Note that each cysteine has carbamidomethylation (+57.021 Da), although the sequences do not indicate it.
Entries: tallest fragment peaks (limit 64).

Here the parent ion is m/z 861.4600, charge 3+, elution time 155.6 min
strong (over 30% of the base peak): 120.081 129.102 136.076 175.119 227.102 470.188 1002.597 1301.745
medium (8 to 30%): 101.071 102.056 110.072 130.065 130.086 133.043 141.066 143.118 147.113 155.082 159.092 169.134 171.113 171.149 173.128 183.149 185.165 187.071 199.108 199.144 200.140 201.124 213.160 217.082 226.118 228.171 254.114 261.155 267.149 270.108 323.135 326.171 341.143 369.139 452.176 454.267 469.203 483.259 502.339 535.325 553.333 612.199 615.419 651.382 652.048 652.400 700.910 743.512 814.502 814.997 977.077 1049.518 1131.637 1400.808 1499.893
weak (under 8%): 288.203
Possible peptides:
1. [Gln->pyro-Glu]-QAADTCPEVKVVGLEGSDKLTILR (90%)
Mods: cyclisation to pyroglutamate on the N-terminus
Elemental formula: C111H188N30O38S
Theoretical neutral mass: 2581.3422 Da
Mass error: +6.2 ppm
Protein match: Ficolin-1 (FCN1, O00602)
Precursor neutral mass: 2581.358 Da
Identified fragments: y1 +R at 175.119; y2 +L at 288.203; y4 +TI at 502.339; y5 +L at 615.419; y6 +K at 743.512; y9 +GSD at 1002.597; y10 +E at 1131.637; y12 +GL at 1301.745; y12 2+ at 651.382; y13 +V at 1400.808; y13 2+ at 700.910; y14 +V at 1499.893; y15 2+ +K at 814.502; y18 2+ +PEV at 977.077; b3 +[Gln->pyro-Glu]-QAA at 254.114; b4 +D at 369.139; b5 +T at 470.188; b5-H2O at 452.176; a2 at 155.082; a3 at 226.118; a4 at 341.143; internal PEV at 326.171; internal PEVK at 454.267; internal PEVKV at 553.333; internal PEVKVV at 652.400; imm. Q at 101.071; imm. E at 102.056; imm. C(cam) at 133.043; y15 2+ iso1 at 814.997

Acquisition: Sample organism: Homo sapiens. Sample conditions: material: peripheral blood mononuclear cells; treatment: untreated control; extract: cytoplasmic proteins; method: LC-MS/MS, Q Exactive. Tandem mass spectra were obtained by HCD.